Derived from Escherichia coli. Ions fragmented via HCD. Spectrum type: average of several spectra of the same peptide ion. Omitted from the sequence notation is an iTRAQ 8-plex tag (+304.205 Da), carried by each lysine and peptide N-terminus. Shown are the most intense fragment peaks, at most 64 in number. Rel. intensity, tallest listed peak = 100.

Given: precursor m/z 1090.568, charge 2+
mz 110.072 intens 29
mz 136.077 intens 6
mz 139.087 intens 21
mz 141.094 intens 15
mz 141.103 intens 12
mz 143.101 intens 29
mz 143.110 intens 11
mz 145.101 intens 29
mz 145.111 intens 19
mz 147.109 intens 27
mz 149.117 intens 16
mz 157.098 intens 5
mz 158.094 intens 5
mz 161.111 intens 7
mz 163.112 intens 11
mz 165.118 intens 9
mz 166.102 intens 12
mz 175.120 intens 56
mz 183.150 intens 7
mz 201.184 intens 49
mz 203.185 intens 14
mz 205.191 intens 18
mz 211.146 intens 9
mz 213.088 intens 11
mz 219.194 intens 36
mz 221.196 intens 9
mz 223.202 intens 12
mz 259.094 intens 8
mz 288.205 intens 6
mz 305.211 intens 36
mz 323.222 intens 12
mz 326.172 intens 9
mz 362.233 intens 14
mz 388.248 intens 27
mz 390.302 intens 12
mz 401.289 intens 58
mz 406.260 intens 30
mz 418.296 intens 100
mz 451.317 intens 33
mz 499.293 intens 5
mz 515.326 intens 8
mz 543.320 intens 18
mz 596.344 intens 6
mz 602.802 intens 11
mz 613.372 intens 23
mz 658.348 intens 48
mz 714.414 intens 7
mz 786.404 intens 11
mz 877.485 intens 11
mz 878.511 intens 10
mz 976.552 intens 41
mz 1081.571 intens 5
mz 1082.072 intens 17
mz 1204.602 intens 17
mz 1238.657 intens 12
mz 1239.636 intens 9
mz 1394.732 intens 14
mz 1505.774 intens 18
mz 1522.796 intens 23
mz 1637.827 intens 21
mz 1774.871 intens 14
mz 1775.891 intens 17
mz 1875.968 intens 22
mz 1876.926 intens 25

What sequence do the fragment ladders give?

A precursor at m/z 1090.568 with charge 2+ means a neutral mass of 2179.121 Da.

y-ion series, C-terminus onward, starting at 19.018 (water plus a proton):
y1 175.120: +156.102 = R
y2 288.205: +113.085 = L/I
y3 401.289: +113.084 = L/I
y5 613.372: +212.083 = a gap consistent with D + P
y6 714.414: +101.042 = T
y7 877.485: +163.071 = Y
y8 976.552: +99.067 = V
y10 1238.657: +262.105 = a gap consistent with D + F
y12 1394.732: +156.075 = a gap consistent with G + V
y13 1522.796: +128.064 = Q
y14 1637.827: +115.031 = a gap consistent with D
y15 1774.871: +137.044 = H
MH+ minus the last y ion: 405.26 = T with the terminal +304.21

Here is the b series, read from the N-terminus and starting from a proton (1.007):
b1 406.260: +405.253 = T with the terminal +304.21
b2 543.320: +137.060 = H
b3 658.348: +115.028 = a gap consistent with D
b4 786.404: +128.056 = Q
b(n) 1204.602: +418.198 = an unresolved gap

From these steps alone: TH<115.028>Q<156.075><262.105>VYT<212.083>LLR. L = Leu or Ile.

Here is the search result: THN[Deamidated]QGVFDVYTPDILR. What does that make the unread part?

Gap 115.028 -> N[Deamidated] (115.027)
Gap 156.075 -> GV (156.090)
Gap 262.105 -> FD (262.095)
Gap 212.083 -> PD (212.080)
The whole peptide comes to 2179.122 Da, against 2179.121 measured.

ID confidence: 99%
Peak assignments:
- y1, 175.120
- y2, 288.205
- y3, 401.289
- y5, 613.372
- y6, 714.414
- y7, 877.485
- y8, 976.552
- y10, 1238.657
- y12, 1394.732
- y13, 1522.796
- y14, 1637.827
- y15, 1774.871
- b1, 406.260
- b2, 543.320
- b3, 658.348
- b4, 786.404
- b8, 1204.602
- b8++, 602.802
- y1-NH3, 158.094
- y4-NH3, 499.293
- y5-NH3, 596.344
- y13-NH3, 1505.774
- a2, 515.326
- p-H2O++, 1081.571
- p-NH3++, 1082.072
- int GV, 157.098
- int PD, 213.088
- int PDI, 326.172
- Imm-H, 110.072
- Imm-Y, 136.077
- intact tag, 305.211
- y15 M+1, 1775.891